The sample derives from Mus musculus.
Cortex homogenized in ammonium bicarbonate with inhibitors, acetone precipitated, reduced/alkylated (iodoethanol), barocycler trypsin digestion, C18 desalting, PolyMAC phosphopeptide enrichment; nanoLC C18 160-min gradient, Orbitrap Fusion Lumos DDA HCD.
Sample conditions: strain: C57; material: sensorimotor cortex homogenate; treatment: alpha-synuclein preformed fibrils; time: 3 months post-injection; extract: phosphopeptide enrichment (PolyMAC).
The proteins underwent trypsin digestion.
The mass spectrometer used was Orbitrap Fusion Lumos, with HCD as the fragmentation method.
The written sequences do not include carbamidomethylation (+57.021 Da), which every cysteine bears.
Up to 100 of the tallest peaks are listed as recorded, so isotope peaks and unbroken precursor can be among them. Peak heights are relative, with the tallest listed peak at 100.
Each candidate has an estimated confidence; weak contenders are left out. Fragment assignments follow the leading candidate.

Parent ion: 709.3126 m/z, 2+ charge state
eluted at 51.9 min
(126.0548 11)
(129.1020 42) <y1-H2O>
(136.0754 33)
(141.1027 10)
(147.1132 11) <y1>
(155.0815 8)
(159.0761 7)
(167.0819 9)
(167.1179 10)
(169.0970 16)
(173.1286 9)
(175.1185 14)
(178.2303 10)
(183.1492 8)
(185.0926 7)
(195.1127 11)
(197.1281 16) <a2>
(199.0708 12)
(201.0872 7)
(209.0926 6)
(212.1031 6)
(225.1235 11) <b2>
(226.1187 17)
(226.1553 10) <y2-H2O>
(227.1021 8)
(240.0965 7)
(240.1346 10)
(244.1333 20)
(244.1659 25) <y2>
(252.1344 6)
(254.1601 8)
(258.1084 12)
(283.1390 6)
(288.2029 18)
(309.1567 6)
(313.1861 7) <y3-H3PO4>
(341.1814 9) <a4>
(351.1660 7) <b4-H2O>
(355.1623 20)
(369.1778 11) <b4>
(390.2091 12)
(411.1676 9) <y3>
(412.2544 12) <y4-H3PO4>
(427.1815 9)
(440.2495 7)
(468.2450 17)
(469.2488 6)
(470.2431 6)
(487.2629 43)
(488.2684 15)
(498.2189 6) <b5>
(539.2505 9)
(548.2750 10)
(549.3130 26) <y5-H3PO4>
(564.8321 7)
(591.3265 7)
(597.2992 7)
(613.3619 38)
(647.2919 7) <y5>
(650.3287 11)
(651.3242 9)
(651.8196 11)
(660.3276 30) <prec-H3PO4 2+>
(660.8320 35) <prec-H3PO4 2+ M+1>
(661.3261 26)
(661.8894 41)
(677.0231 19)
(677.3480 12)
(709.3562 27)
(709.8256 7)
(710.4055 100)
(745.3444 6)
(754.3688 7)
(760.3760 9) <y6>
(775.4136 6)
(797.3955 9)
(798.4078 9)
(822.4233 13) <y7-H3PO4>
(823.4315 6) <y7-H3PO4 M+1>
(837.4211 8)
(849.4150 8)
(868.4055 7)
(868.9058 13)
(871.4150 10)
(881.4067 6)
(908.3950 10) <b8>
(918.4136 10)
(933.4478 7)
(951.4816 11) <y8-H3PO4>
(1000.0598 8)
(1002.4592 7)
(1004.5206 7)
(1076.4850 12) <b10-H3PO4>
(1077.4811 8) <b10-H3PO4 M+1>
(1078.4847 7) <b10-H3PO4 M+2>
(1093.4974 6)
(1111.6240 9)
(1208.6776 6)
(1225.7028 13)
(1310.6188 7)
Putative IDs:
- [Gln->pyro-Glu]-QLGSECLHVS[Phospho]PK | 99%
Mods: cyclisation to pyroglutamate on the N-terminus and phosphorylation on S10; Chemical formula: C57H93N16O22PS; Calculated monoisotopic mass: 1416.6109 Da; Precursor error: -0.2 ppm; Matched intensity: 27%; Cleavages seen: 9 of 11; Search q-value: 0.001; Protein: Acyl-coenzyme A thioesterase 1 (Acot1, O55137); Protein's organism: Mus musculus; Neutral mass: 1416.611 Da; Residues whose order the peaks leave open: Q1-L2, G3-S4